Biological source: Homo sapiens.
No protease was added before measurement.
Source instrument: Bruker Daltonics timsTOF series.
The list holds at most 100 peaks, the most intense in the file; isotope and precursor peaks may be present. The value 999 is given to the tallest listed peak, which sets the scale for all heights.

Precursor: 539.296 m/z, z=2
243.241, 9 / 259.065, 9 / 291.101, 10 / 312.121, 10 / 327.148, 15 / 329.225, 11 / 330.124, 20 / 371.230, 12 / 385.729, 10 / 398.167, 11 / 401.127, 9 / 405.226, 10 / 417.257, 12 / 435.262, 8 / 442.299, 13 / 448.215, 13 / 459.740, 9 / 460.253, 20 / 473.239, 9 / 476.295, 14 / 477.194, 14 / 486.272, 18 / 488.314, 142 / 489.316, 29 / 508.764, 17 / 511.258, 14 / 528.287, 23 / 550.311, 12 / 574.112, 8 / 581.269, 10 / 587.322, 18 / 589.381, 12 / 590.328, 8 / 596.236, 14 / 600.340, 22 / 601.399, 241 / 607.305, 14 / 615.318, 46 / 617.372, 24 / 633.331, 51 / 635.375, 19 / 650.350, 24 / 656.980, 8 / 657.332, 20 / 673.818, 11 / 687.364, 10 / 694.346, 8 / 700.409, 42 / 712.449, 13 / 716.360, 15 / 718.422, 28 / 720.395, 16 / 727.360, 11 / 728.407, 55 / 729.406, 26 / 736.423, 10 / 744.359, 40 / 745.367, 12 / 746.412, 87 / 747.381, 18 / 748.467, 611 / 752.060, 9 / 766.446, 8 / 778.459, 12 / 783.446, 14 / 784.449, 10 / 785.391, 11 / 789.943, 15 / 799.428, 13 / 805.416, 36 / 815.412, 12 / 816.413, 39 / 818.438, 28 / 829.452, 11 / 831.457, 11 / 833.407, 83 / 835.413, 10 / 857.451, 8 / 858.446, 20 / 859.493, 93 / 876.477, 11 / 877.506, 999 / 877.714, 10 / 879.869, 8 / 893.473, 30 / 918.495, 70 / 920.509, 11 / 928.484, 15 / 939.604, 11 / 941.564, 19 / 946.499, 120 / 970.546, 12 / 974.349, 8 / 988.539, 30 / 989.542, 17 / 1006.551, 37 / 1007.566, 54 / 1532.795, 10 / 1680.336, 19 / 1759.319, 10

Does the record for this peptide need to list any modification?
No.

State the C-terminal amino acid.
Residue: leucine or isoleucine (L/I).

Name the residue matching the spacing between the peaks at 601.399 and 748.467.
The step is 147.068; phenylalanine (F) has residue mass 147.068 and matches it.

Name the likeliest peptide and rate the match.
AEEFLRSLL
Confidence: very high, 99%

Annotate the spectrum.
- 312.121: b3-H2O
- 330.124: b3
- 417.257: internal-FLR
- 477.194: b4
- 488.314: y4
- 489.316: y4 iso1
- 601.399: y5
- 748.467: y6
- 805.416: a7
- 833.407: b7
- 859.493: y7-H2O
- 877.506: y7
- 918.495: a8
- 928.484: b8-H2O
- 946.499: b8
- 988.539: y8-H2O
- 989.542: y8-H2O iso1
- 1006.551: y8

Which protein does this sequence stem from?
Protein mono-ADP-ribosyltransferase PARP10 (PARP10, Q53GL7), residues 497 to 505.